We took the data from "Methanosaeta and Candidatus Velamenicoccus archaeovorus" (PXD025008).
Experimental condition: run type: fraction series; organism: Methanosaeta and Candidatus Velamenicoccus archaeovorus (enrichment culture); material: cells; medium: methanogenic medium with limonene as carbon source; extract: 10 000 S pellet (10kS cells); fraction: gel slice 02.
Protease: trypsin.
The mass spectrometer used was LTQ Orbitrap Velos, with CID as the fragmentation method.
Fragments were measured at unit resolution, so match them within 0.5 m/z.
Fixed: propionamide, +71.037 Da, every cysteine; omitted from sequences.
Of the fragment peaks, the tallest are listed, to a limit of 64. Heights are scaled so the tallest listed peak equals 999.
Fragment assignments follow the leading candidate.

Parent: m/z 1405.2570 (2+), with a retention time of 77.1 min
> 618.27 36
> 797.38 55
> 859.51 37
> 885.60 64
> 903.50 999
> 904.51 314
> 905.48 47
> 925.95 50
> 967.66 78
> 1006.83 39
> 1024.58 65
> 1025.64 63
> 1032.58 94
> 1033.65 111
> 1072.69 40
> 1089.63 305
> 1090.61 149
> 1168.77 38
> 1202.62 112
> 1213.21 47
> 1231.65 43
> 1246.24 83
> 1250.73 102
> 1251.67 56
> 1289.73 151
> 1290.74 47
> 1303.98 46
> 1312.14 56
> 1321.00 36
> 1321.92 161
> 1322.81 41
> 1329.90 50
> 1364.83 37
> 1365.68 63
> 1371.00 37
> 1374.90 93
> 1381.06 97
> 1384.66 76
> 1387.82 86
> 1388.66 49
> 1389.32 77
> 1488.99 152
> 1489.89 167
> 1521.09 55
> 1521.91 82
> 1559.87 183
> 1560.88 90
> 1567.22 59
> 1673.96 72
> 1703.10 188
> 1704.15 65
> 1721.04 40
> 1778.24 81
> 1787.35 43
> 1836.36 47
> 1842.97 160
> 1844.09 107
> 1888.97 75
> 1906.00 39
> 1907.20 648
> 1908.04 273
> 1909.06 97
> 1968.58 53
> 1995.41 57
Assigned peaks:
mz,ion
903.50,y8
1032.58,y9
1089.63,y10
1202.62,y11
1289.73,y12
1488.99,y14
1559.87,y15
1842.97,y18
1213.21,y24^2+
797.38,b8
967.66,b10
1024.58,b11
1250.73,b13
1321.92,b14
1521.09,b16
1721.04,b18
1778.24,b19
1907.20,b20
885.60,y8-18
1072.69,y10-17
1006.83,b11-18
1303.98,b14-18
1374.90,b15-18
1703.10,b18-18
1888.97,b20-18
1364.83,a15
904.51,y8 M+1
1090.61,y10 M+1
1251.67,b13 M+1
1290.74,y12 M+1
1322.81,b14 M+1
1489.89,y14 M+1
1560.88,y15 M+1
1844.09,y18 M+1
1908.04,b20 M+1
Proposed peptide: DGLVEIGLAVGIIAAQSIGEPGTQLTMR, probability 90%
Calculated monoisotopic mass: 2808.5055 Da
Precursor mass error: -2.2 ppm
Explained intensity: 75%
Bond coverage: 11 of 27
Residues the ladder does not order: D1-V4, E5-L8, A9-V10, A15-Q16, P21-R28